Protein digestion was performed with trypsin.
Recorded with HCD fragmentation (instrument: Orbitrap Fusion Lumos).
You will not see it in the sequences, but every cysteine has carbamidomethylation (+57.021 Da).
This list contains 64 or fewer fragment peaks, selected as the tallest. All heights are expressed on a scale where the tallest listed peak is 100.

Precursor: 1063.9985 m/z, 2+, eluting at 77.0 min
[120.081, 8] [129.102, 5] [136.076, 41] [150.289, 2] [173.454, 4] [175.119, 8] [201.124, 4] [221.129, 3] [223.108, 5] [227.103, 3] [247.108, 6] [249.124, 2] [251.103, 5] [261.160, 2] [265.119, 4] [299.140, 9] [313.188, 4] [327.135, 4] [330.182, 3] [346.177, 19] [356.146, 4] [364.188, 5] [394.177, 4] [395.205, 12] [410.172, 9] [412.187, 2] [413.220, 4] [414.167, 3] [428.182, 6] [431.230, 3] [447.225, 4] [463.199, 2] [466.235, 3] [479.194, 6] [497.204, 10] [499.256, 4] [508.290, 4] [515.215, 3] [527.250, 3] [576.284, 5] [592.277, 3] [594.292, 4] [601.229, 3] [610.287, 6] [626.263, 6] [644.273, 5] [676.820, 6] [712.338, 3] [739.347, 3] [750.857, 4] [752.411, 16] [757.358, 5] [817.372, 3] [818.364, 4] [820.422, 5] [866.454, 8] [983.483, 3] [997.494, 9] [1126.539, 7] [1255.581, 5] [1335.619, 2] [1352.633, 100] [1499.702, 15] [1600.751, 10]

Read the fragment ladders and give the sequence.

Converting the precursor at m/z 1063.9985 (2+) to neutral mass gives 2125.982 Da.

y series, C-terminal end first, starting from the mass of water plus a proton (19.018):
y1 175.119: +156.101 = R
y3 395.205: +220.086 = a gap that could be G + Y
y4 508.290: +113.085 = L/I
y6 752.411: +244.121 = a gap that could be F + P, or L/I + M
y7 866.454: +114.043 = N
y8 997.494: +131.040 = M
y9 1126.539: +129.045 = E
y10 1255.581: +129.042 = E
y11 1352.633: +97.052 = P
y12 1499.702: +147.069 = F
y13 1600.751: +101.049 = T
From the final y ion to the whole peptide (MH+): 526.24 = an unassigned stretch

b series, reading in from the N-terminus, initial value a proton (1.007):
b2 201.124: +200.117 = a gap that could be L/I + S, or T + V
b3 364.188: +163.064 = Y
b4 527.250: +163.062 = Y

That gives [200.117]YYTFPEEMN[244.121]L[220.086]R; these steps do not settle the rest. Read L as L or I.

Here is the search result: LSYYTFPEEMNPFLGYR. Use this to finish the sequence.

200.117 = LS (calculated 200.116)
244.121 = PF (calculated 244.121)
220.086 = GY (calculated 220.085)
Peptide mass: 2125.982 Da (calculated).

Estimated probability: 99%
Labelled peaks: 1352.633 = y11; 136.076 = immonium Y; 346.177 = b3-H2O; 752.411 = y6; 1499.702 = y12; 395.205 = y3; 1600.751 = y13; 997.494 = y8; 410.172 = int(YYT-H2O); 299.140 = int(YY-CO); 120.081 = immonium F; 866.454 = y7; 175.119 = y1; 1126.539 = y9; 676.820 = y11^2; 247.108 = int(YT-H2O); 428.182 = int(YYT); 610.287 = b5-H2O; 364.188 = b3; 1255.581 = y10; 251.103 = int(SY); 757.358 = b6-H2O; 223.108 = int(SY-CO); 201.124 = b2; 394.177 = int(YTF-H2O); 327.135 = int(YY); 508.290 = y4; 499.256 = y8^2; 356.146 = int(PEE); 265.119 = int(YT); 227.103 = int(PE); 414.167 = int(SYY); 221.129 = int(TF-CO); 601.229 = int(PEEMN); 515.215 = int(SYYT); 527.250 = b4; 249.124 = int(TF); 412.187 = int(YTF); 261.160 = int(FL)